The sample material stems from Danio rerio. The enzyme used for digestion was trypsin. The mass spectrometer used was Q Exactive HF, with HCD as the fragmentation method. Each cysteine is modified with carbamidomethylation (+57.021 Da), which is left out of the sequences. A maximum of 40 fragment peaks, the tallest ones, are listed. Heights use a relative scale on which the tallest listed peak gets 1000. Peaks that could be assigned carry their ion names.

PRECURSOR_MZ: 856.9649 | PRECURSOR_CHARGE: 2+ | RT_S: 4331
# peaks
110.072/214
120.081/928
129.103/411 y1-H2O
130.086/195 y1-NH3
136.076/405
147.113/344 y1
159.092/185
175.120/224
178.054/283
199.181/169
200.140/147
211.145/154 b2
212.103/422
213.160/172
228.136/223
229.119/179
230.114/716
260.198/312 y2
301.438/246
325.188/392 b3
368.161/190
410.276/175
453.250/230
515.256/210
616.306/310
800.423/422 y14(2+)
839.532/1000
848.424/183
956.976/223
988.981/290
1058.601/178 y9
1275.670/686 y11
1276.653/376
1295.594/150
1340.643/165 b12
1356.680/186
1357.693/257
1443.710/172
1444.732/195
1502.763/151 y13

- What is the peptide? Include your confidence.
  LPNIGCLQDSELLLK
Confidence: secure, 99%
Alternatives: none found

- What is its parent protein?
  Ubiquitin-like modifier-activating enzyme 6 (uba6, A0A8M9PY01), residues 310 to 324.

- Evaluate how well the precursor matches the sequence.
  Theoretical m/z = 856.9662, thus error = -1.5 ppm.